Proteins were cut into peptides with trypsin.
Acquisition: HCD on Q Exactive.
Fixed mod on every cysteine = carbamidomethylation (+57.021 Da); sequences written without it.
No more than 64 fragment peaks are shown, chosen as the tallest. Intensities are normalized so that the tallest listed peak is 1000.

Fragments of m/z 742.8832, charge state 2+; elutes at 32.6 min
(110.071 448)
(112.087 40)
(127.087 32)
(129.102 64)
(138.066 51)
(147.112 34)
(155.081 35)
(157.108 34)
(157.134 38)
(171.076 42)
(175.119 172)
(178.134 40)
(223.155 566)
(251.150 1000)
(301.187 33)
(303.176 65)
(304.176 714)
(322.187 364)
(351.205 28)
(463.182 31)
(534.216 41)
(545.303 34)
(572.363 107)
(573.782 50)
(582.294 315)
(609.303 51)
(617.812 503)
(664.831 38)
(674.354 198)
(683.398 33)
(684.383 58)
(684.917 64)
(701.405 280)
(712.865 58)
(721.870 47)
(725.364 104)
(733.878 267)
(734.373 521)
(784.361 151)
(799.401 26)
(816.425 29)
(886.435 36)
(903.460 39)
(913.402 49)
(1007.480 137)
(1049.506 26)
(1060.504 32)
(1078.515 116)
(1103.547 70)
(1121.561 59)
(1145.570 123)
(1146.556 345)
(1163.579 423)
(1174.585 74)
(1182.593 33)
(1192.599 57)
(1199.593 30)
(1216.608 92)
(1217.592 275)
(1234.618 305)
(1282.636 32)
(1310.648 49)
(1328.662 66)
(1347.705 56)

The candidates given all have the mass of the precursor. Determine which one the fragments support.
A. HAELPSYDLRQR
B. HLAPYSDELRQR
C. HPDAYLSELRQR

HLAPYSDELRQR (B).

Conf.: almost certain, 99%
Peak assignments: 175.119 is y1, 303.176 is y2, 572.363 is y4, 701.405 is y5, 816.425 is y6, 903.460 is y7, 1163.579 is y9, 1234.618 is y10, 617.812 is y10^2+, 1347.705 is y11, 674.354 is y11^2+, 251.150 is b2, 322.187 is b3, 784.361 is b7, 913.402 is b8, 1182.593 is b10, 1310.648 is b11, 157.108 is y1-H2O, 683.398 is y5-H2O, 684.383 is y5-NH3, 799.401 is y6-NH3, 886.435 is y7-NH3, 1049.506 is y8-NH3, 1145.570 is y9-H2O, 1146.556 is y9-NH3, 573.782 is y9-NH3^2+, 1216.608 is y10-H2O, 1217.592 is y10-NH3, 609.303 is y10-NH3^2+, 304.176 is b3-H2O, 223.155 is a2, 733.878 is parent-H2O^2+, 734.373 is parent-NH3^2+, 463.182 is int PYSD, 110.071 is immonium H, 112.087 is immonium R-NH3